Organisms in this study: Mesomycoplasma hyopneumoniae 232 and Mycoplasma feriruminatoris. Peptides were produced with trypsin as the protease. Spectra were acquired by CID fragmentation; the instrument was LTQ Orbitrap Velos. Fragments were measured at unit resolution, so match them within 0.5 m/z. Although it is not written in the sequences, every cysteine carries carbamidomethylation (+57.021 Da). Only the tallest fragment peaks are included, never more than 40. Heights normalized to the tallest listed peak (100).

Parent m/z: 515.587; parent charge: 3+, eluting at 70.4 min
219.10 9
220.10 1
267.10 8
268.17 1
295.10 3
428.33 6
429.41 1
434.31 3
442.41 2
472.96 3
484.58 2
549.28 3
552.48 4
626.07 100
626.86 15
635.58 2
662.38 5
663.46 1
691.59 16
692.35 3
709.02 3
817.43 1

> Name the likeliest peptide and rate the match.
YMFDRGILDSAEK
Estimated confidence: confident, 99%
Other possibilities: none close

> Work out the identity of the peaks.
626.07 = y11^2; 691.59 = y12^2; 267.10 = a2; 662.38 = y6; 552.48 = y10^2; 295.10 = b2; 549.28 = y5; 434.31 = y4; 663.46 = y6 iso1

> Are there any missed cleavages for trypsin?
Cleavage was missed after R5, for a total of 1.

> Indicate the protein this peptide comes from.
Pyruvate dehydrogenase E1 component subunit alpha (pdhA, Q601D7, Mesomycoplasma hyopneumoniae), residues 306 to 318.

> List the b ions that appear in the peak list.
b2.